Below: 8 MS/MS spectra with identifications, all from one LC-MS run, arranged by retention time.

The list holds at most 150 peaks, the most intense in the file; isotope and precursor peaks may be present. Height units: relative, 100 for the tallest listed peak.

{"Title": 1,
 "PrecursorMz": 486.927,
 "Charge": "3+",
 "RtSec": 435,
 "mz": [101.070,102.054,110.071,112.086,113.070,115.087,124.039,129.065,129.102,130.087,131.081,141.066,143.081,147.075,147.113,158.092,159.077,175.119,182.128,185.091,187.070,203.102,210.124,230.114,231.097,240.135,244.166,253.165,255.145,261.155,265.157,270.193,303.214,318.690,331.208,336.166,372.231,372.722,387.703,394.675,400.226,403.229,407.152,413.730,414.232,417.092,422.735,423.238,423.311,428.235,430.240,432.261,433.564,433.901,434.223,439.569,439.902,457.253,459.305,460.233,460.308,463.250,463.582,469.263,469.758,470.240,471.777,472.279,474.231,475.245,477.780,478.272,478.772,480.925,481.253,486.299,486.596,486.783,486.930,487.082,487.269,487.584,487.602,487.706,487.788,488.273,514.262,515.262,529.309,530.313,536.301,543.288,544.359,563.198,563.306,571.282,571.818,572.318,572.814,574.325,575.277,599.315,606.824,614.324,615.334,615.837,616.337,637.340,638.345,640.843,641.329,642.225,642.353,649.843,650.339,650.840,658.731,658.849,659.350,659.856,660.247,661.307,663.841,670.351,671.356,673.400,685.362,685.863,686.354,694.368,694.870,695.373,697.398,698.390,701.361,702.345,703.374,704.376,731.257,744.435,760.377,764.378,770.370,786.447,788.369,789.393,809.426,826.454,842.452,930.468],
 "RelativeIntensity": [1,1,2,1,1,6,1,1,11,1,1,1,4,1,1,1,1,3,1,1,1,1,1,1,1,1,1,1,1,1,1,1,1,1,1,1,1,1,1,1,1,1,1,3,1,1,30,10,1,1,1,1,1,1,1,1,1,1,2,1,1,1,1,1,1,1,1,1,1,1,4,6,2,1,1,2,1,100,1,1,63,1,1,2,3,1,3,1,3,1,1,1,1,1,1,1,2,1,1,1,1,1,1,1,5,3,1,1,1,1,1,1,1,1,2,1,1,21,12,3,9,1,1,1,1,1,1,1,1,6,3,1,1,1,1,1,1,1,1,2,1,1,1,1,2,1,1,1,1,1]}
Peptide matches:
#1 AASSAEREKPSAVR (confidence 99%)
PTMs: none
Matched peaks: 658.849 y12++, 659.350 y12++ 13C, 115.087 a2, 694.368 y13++, 615.334 y11++, 143.081 b2, 529.309 y5, 514.262 b10++, 175.119 y1, 694.870 y13++ 13C, 659.856 y12++ 13C2, 615.837 y11++ 13C, 571.818 y10++, 650.339 y12-NH3++, 486.930 parent+++, 265.157 y5++, 439.569 y12+++, 463.250 y13+++, 572.318 y10++ 13C, 685.362 y13-H2O++, 649.843 y12-H2O++, 432.261 y4, 481.253 parent-NH3+++, 471.777 y8++, 930.468 b9, 480.925 parent-H2O+++, 650.840 y12-NH3++ 13C, 685.863 y13-H2O++ 13C, 439.902 y12+++ 13C, 463.582 y13+++ 13C, 616.337 y11++ 13C2, 695.373 y13++ 13C2, 530.313 y5 13C, 536.301 y9++, 606.824 y11-NH3++, 230.114 b3, 472.279 y8++ 13C, 543.288 EREK internal, 102.054 E immonium, 158.092 y1-NH3, 572.814 y10++ 13C2, 786.447 y7, 563.306 y10-NH3++, 112.086 R-NH3 immonium

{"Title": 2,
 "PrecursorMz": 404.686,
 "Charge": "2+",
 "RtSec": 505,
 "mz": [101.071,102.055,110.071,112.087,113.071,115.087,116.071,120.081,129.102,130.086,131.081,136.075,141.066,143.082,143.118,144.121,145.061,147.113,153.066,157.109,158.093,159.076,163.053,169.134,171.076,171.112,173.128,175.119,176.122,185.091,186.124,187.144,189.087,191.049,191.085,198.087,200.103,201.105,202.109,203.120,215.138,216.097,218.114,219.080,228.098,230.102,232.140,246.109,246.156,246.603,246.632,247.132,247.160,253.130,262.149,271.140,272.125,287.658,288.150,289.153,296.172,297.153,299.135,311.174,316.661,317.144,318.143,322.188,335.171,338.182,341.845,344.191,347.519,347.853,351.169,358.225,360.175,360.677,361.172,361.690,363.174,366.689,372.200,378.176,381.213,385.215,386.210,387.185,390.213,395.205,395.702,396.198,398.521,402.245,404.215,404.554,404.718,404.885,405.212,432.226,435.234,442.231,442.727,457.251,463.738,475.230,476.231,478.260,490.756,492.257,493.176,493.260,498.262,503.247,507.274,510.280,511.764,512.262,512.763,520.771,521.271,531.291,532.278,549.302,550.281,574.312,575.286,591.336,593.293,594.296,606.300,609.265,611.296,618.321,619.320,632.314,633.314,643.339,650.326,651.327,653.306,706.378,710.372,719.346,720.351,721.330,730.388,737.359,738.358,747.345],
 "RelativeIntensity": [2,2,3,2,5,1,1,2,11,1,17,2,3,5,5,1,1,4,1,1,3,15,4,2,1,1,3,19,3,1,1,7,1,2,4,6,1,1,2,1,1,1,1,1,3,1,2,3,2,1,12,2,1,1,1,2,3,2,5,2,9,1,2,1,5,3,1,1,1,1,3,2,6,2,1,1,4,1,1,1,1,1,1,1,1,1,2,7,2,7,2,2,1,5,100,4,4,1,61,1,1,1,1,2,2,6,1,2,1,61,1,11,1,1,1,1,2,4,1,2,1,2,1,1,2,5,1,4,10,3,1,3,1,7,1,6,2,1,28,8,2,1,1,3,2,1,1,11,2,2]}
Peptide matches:
#1 SCSEGGIR (confidence 90%)
PTMs: none
Matched peaks: 175.119 y1, 618.321 y6, 402.245 y4, 163.053 a2, 158.093 y1-NH3, 176.122 y1 13C, 531.291 y5, 112.087 R-NH3 immonium, 102.055 E immonium, 191.049 b2, 157.109 y1-H2O, 385.215 y4-NH3, 361.172 y7++, 619.320 y6 13C, 721.330 y7

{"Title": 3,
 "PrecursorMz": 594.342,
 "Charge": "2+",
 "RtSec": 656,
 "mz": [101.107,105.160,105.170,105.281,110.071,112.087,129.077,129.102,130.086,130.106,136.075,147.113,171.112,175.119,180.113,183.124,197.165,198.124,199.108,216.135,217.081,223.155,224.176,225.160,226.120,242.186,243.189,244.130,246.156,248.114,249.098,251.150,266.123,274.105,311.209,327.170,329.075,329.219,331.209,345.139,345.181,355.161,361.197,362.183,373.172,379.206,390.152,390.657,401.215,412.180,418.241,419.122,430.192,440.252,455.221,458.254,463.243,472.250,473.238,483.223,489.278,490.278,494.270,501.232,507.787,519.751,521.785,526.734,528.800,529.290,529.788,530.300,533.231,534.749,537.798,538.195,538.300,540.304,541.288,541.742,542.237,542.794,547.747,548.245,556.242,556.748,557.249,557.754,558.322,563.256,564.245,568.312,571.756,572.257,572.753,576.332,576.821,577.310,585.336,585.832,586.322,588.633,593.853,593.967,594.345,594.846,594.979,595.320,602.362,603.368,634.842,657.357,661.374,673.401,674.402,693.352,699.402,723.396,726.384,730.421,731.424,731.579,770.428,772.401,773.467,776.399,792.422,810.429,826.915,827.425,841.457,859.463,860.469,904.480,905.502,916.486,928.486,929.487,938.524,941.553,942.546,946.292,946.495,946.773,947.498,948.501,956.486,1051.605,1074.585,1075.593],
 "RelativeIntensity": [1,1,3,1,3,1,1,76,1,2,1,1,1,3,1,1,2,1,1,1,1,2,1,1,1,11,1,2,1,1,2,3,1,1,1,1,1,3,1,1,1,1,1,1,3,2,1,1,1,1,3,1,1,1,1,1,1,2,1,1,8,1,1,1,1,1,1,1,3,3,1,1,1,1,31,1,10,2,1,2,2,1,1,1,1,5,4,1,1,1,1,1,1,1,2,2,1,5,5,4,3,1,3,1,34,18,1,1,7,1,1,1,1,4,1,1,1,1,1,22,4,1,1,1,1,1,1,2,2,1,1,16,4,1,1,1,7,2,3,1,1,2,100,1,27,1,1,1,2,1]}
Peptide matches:
#1 IKSEGAIASGVR (confidence 99%)
PTMs: none
Matched peaks: 946.495 y10, 537.798 y11++, 947.498 y10 13C, 730.421 y8, 859.463 y9, 242.186 b2, 538.300 y11++ 13C, 489.278 y5, 602.362 y6, 928.486 y10-H2O, 585.336 parent-H2O++, 673.401 y7, 731.424 y8 13C, 860.469 y9 13C, 175.119 y1, 329.219 b3, 529.290 y11-NH3++, 586.322 b6, 418.241 y4, 472.250 y5-NH3, 1074.585 y11, 929.487 y10-H2O 13C, 244.130 SGV internal, 558.322 a6, 490.278 y5 13C, 225.160 b2-NH3, 841.457 y9-H2O, 311.209 b3-H2O, 603.368 y6 13C, 331.209 y3, 674.402 y7 13C, 699.402 b7, 440.252 b4-H2O, 217.081 SE internal, 345.139 SEGA internal, 1075.593 y11 13C, 226.120 SGV-H2O internal, 401.215 y4-NH3, 529.788 y11-NH3++ 13C, 112.087 R-NH3 immonium, 198.124 KS-H2O internal, 243.189 b2 13C, 101.107 K immonium, 948.501 y10 13C2, 216.135 KS internal, 224.176 b2-H2O, 274.105 SEG internal, 568.312 b6-H2O

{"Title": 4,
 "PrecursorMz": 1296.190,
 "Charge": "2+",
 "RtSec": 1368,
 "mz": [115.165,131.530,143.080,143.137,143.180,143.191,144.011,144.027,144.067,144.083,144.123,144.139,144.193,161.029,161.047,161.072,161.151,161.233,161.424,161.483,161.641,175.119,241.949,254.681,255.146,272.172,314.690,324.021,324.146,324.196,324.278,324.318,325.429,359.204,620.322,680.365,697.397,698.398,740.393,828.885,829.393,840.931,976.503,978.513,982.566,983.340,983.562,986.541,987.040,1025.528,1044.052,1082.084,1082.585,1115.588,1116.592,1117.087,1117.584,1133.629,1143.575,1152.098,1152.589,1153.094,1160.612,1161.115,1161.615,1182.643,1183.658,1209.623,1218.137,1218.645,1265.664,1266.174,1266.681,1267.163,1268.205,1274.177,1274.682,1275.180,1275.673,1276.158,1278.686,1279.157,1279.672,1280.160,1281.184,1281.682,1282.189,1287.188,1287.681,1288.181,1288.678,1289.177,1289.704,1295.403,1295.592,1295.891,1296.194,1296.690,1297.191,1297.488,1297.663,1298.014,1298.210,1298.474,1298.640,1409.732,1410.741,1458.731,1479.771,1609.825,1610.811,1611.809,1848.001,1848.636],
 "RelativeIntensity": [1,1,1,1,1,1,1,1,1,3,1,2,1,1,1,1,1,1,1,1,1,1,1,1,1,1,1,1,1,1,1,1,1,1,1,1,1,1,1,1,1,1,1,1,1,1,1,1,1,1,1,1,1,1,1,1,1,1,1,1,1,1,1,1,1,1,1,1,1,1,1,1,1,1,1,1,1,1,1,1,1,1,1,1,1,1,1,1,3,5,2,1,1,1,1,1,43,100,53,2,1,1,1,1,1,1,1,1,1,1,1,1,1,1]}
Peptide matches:
#1 SALPHNKTQRFEAEATLGPLASPR (confidence 90%)
PTMs: none
Matched peaks: 1296.690 parent++ 13C, 1297.191 parent++ 13C2, 1296.194 parent++, 1288.181 parent-NH3++ 13C, 1287.681 parent-NH3++, 1288.678 parent-NH3++ 13C2, 1287.188 parent-H2O++, 982.566 y10, 1161.115 b22++ 13C, 1152.098 b22-NH3++, 1182.643 y12, 983.562 y10 13C, 1289.177 parent-NH3++ 13C3, 1160.612 b22++, 1152.589 b22-NH3++ 13C, 272.172 y2, 1161.615 b22++ 13C2, 1117.584 b21++ 13C, 1409.732 b12, 697.397 y7, 1153.094 b22-NH3++ 13C2, 1410.741 b12 13C, 1609.825 b14, 1117.087 b21++, 175.119 y1, 986.541 y18++, 359.204 y3, 1115.588 b10-H2O, 1458.731 y14, 1133.629 b10, 840.931 b15++, 1116.592 b10-H2O 13C, 620.322 b6, 680.365 y7-NH3, 987.040 y18++ 13C, 698.398 y7 13C, 255.146 y2-NH3, 976.503 b18++

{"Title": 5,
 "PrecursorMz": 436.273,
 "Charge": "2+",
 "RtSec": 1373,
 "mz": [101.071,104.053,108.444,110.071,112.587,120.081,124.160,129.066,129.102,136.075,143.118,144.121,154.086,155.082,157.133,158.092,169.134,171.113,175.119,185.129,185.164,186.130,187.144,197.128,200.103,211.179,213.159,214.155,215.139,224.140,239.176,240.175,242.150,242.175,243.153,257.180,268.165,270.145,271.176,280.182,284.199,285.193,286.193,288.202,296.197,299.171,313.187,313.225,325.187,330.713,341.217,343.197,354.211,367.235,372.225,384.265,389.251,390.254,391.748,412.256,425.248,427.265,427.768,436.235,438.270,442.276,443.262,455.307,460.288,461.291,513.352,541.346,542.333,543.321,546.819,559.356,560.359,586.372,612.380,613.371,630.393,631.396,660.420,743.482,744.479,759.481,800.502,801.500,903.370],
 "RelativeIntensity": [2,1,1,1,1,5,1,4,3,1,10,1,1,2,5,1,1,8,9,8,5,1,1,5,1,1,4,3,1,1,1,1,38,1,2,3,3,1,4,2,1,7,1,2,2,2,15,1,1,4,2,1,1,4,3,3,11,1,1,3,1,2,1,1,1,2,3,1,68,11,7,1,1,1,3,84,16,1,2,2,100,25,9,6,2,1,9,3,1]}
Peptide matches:
#1 AGLAVATLR (confidence 99%)
PTMs: none
Matched peaks: 630.393 y6, 559.356 y5, 460.288 y4, 242.150 b3, 631.396 y6 13C, 560.359 y5 13C, 313.187 b4, 461.291 y4 13C, 389.251 y3, 143.118 GL-CO internal, 175.119 y1, 800.502 y8, 185.129 LA internal, 171.113 GL internal, 285.193 a4, 743.482 y7, 197.128 TL-H2O internal, 157.133 LA-CO internal, 129.066 b2, 271.176 y2-NH3, 372.225 y3-NH3, 443.262 y4-NH3, 214.155 a3, 412.256 b5, 801.500 y8 13C, 243.153 b3 13C, 427.265 parent-H2O++, 288.202 y2, 101.071 a2, 442.276 y4-H2O, 613.371 y6-NH3, 744.479 y7 13C, 612.380 y6-H2O, 341.217 GLAV internal, 280.182 y5++, 215.139 TL internal, 391.748 y8-H2O++, 541.346 y5-H2O, 427.768 parent-H2O++ 13C, 390.254 y3 13C, 542.333 y5-NH3, 224.140 b3-H2O, 158.092 y1-NH3, 144.121 GL-CO internal 13C, 187.144 TL-CO internal, 284.199 LAV internal, 343.197 AVAT internal, 186.130 LA internal 13C

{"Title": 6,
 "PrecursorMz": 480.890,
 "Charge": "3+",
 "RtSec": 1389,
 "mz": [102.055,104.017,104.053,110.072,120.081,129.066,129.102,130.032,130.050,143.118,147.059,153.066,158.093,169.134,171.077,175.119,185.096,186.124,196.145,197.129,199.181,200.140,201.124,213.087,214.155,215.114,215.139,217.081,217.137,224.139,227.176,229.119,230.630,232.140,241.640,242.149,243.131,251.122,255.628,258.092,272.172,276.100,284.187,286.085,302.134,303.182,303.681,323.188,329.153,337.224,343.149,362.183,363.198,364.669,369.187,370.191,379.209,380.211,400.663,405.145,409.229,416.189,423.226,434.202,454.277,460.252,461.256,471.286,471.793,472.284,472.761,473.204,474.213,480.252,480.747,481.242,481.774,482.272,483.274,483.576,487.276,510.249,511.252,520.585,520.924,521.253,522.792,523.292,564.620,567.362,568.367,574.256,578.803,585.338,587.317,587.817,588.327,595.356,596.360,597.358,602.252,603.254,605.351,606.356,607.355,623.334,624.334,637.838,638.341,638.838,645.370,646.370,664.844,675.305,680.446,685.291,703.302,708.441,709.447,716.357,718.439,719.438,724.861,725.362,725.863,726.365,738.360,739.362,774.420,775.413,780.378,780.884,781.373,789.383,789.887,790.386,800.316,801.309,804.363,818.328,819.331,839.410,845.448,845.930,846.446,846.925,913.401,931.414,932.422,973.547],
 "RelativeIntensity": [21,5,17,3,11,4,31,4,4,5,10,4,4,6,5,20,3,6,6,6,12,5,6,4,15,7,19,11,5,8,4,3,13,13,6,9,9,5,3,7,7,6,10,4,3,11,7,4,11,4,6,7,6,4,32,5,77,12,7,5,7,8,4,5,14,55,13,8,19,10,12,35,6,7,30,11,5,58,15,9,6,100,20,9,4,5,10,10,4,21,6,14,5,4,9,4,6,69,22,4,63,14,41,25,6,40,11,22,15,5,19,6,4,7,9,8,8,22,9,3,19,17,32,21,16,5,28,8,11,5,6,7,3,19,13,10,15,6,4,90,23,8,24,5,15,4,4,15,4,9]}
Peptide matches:
#1 RGDSGETDLMFGR (confidence 99%)
PTMs: none
Matched peaks: 510.249 y4, 818.328 b8, 379.209 y3, 602.252 b6, 623.334 y5, 738.360 y6, 819.331 b8 13C, 102.055 E immonium, 511.252 y4 13C, 175.119 y1, 104.053 M immonium, 800.316 b8-H2O, 931.414 b9, 574.256 a6, 603.254 b6 13C, 232.140 y2, 380.211 y3 13C, 329.153 b3, 120.081 F immonium, 217.081 TD internal, 624.334 y5 13C, 685.291 b7-H2O, 703.302 b7, 839.410 y7, 739.362 y6 13C, 416.189 b4, 362.183 y3-NH3, 400.663 b8-H2O++, 675.305 a7, 215.114 y2-NH3, 343.149 b7-H2O++, 201.124 DL-CO internal, 801.309 b8-NH3, 913.401 b9-H2O, 158.093 y1-NH3, 932.422 b9 13C, 255.628 y4++, 229.119 DL internal

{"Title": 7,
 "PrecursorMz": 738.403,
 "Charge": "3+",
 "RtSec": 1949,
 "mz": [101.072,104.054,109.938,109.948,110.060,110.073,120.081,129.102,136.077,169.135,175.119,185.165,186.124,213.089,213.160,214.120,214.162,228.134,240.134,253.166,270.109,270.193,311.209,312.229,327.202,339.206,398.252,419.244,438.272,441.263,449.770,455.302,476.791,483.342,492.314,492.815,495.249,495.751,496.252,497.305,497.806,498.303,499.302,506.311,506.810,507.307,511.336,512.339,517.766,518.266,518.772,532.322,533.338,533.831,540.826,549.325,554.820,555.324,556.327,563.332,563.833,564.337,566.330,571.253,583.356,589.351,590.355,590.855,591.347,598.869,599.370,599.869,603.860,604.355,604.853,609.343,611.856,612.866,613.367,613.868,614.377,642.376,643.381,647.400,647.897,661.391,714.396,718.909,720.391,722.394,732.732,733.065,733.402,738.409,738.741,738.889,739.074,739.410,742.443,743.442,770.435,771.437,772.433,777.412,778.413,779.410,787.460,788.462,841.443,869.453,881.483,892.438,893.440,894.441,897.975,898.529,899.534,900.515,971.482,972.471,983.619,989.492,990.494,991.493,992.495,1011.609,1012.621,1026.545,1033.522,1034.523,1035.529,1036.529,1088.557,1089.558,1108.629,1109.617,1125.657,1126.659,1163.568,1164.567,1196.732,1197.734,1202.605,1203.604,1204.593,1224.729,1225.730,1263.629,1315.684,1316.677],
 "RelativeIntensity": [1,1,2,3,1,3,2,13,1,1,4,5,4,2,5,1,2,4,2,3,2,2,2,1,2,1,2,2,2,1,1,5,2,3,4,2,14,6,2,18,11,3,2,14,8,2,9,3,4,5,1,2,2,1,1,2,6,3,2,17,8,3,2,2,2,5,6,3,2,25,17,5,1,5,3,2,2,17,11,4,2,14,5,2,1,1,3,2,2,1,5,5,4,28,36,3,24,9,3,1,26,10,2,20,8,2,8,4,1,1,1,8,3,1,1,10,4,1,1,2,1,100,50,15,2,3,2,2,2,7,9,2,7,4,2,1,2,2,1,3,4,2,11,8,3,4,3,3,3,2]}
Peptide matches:
#1 LRQIMQKLNVPDGMGIIMR (confidence 90%)
PTMs: none
Matched peaks: 989.492 y9, 990.494 y9 13C, 738.741 parent+++ 13C, 738.409 parent+++, 770.435 b6, 739.074 parent+++ 13C2, 777.412 y7, 497.305 b8-H2O++, 563.332 b9++, 612.866 b10++, 991.493 y9 13C2, 642.376 b5, 506.311 b8++, 495.249 y9++, 613.367 b10++ 13C, 1202.605 y11, 497.806 b8-H2O++ 13C, 771.437 b6 13C, 898.529 b7, 739.410 parent+++ 13C3, 511.336 b4, 1203.604 y11 13C, 563.833 b9++ 13C, 892.438 y8, 778.413 y7 13C, 506.810 b8++ 13C, 1088.557 y10, 495.751 y9++ 13C, 554.820 b9-NH3++, 733.065 parent-NH3+++ 13C, 732.732 parent-NH3+++, 643.381 b5 13C, 604.355 b10-NH3++, 589.351 y5, 899.534 b7 13C, 733.402 parent-NH3+++ 13C2, 1089.558 y10 13C, 1224.729 b10, 186.124 NV-CO internal, 1196.732 a10, 228.134 LN internal, 175.119 y1, 613.868 b10++ 13C2, 1315.684 y12, 498.303 b8-H2O++ 13C2, 893.440 y8 13C, 253.166 b2-NH3, 1011.609 b8, 564.337 b9++ 13C2, 742.443 a6, 483.342 a4, 555.324 b9-NH3++ 13C, 604.853 b10-NH3++ 13C, 512.339 b4 13C, 1225.730 b10 13C, 270.193 b2, 419.244 y3, 779.410 y7 13C2, 1125.657 b9, 398.252 b3, 772.433 b6 13C2, 1197.734 a10 13C, 507.307 b8++ 13C2, 1108.629 b9-NH3, 972.471 y9-NH3, 992.495 y9 13C3, 496.252 y9++ 13C2, 1316.677 y12 13C, 1012.621 b8 13C, 327.202 LNV internal, 718.909 b12++, 270.109 PDG internal, 571.253 PDGMGI internal, 614.377 a5, 1126.659 b9 13C, 720.391 y6, 213.089 PD internal, 743.442 a6 13C, 722.394 y13++, 101.072 Q immonium, 449.770 b7++, 894.441 y8 13C2, 603.860 b10-H2O++, 983.619 a8, 971.482 y9-H2O, 104.054 M immonium, 214.120 NV internal, 661.391 b11++, 841.443 b15++

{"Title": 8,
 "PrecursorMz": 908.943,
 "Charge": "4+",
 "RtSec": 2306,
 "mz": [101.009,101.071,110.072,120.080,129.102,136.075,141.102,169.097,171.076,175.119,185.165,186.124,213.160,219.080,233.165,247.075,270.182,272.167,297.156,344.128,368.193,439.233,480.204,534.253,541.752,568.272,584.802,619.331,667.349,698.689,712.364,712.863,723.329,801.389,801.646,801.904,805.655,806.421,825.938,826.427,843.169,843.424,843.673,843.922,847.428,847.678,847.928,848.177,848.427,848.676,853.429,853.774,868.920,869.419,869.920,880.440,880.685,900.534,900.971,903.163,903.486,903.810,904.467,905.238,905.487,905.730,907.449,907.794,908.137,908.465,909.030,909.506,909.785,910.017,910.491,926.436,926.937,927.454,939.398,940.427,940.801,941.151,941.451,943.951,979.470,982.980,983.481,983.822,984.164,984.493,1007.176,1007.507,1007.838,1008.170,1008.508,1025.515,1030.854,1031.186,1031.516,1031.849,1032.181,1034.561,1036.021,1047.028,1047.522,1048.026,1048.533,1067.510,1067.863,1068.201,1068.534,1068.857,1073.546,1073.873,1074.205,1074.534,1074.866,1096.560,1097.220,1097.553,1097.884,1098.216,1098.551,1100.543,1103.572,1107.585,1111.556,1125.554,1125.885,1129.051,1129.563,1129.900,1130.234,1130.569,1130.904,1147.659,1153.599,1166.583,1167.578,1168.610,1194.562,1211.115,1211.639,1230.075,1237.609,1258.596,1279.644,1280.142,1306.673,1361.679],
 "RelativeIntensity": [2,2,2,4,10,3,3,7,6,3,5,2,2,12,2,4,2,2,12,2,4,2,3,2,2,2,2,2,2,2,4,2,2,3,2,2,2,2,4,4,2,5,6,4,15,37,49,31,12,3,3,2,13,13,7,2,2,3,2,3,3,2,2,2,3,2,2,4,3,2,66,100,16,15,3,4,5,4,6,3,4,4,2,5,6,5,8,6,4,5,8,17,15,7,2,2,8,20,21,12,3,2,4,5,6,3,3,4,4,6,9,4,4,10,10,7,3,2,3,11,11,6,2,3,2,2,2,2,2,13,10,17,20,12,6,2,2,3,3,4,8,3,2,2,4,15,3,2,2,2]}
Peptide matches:
#1 DMPAQAAEVYHDLVKLDPTDSVAVKSEKDCMAR (confidence 99%)
PTMs: none
Matched peaks: 847.928 y31++++ 13C2, 847.678 y31++++ 13C, 848.177 y31++++ 13C3, 1031.516 y28+++ 13C2, 1031.186 y28+++ 13C, 1007.507 y27+++ 13C, 1007.838 y27+++ 13C2, 847.428 y31++++, 869.419 y16++ 13C, 868.920 y16++, 1031.849 y28+++ 13C3, 297.156 PAQ internal, 219.080 a2, 1073.873 y29+++ 13C, 1074.205 y29+++ 13C2, 1007.176 y27+++, 983.481 y26+++, 1030.854 y28+++, 1008.170 y27+++ 13C3, 869.920 y16++ 13C2, 1074.534 y29+++ 13C3, 939.398 y8, 1047.522 y19++ 13C, 983.822 y26+++ 13C, 982.980 y18++, 984.493 y26+++ 13C3, 926.937 y17++ 13C, 1047.028 y19++, 1067.510 y9, 1073.546 y29+++, 712.364 y13++, 247.075 b2, 926.436 y17++, 368.193 PAQA internal, 984.164 y26+++ 13C2, 1237.609 y11, 1166.583 y10, 1048.026 y19++ 13C2, 480.204 y4, 1167.578 y10 13C, 1097.220 y30+++, 175.119 y1, 1048.533 y19++ 13C3, 136.075 Y immonium, 344.128 b3, 101.071 Q immonium, 439.233 PAQAA internal, 270.182 VAV internal, 1096.560 y20++, 110.072 H immonium, 568.272 PAQAAE internal, 534.253 y9++, 712.863 y13++ 13C, 723.329 y6

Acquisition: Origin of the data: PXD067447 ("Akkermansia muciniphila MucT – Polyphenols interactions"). The sample derives from Akkermansia muciniphila ATCC BAA-835. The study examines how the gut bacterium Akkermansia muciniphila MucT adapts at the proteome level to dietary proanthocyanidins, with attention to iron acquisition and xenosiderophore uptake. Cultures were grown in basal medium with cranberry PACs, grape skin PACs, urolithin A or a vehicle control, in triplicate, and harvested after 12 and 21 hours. The sample: strain: MucT (ATCC BAA-835); material: cells; medium: basal medium; treatment: vehicle control; time: 12 h. Proteins were subjected to digestion with trypsin. Setup: Orbitrap Exploris 480, HCD.